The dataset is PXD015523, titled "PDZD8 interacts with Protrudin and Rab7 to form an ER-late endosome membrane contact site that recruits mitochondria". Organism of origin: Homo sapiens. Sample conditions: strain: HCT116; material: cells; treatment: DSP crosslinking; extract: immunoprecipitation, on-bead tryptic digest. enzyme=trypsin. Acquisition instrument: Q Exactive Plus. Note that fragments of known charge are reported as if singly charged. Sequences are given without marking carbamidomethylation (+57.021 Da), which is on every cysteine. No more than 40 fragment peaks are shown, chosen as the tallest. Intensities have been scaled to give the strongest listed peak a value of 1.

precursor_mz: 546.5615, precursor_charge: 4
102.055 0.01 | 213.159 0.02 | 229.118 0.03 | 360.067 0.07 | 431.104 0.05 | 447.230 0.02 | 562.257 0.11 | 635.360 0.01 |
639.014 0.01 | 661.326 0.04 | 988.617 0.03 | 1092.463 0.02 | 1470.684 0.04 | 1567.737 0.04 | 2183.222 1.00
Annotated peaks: [(988.617, "y(8)"), (2183.222, "parent"), (102.055, "imm(E)")]
Match: LRPEPCISLEPRPRPLPR
Assignment confidence: possible, 60%
Other possibilities: anything else (possible, 40%)
Precursor neutral mass: 2182.217 Da